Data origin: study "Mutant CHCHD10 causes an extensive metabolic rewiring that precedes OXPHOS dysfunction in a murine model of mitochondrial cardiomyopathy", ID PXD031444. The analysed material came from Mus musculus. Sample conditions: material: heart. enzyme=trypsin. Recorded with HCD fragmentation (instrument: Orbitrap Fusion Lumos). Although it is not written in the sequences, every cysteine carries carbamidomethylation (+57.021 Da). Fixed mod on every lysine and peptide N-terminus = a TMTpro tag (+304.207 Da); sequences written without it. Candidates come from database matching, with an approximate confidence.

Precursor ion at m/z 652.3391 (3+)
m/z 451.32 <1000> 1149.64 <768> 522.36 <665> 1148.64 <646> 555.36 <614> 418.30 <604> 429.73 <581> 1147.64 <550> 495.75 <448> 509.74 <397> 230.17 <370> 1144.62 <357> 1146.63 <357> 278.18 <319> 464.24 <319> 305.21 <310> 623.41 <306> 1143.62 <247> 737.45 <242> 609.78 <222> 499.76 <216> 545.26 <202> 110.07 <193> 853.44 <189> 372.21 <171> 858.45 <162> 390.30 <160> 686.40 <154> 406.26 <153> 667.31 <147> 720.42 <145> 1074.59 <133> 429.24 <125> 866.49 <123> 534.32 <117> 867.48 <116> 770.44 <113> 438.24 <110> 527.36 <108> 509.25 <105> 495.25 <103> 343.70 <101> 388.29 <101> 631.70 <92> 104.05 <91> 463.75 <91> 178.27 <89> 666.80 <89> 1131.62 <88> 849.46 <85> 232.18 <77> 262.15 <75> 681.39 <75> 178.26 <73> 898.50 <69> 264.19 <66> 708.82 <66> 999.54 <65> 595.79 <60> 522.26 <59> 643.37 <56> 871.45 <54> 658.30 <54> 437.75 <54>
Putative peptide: IHMGN(+0.98)CAENTAK
Assignment confidence: confident
Mods: deamidation on N5; Calculated monoisotopic mass: 1953.9898 Da; Matched intensity: 48%; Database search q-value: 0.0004; Protein match: Acetyl-CoA acetyltransferase, mitochondrial (Acat1, Q8QZT1); Location: 188-199; Observed mass: 1953.995 Da
Peak labels: 451.32: y1+ | 522.36: y2+ | 555.36: b2+ | 418.30: b1+ | 429.73: b5++ | 509.74: b6++ | 278.18: b2++ | 305.21: cleaved tag | 737.45: y4+ | 609.78: b8++ | 545.26: b7++ | 110.07: immonium H | 372.21: b4++ | 858.45: b5+ | 390.30: a1+ | 686.40: b3+ | 720.42: y4-NH3+ | 866.49: y5+ | 527.36: a2+ | 343.70: b3++ | 104.05: immonium M | 666.80: b9++ | 849.46: y5-NH3+ | 658.30: b9-NH3++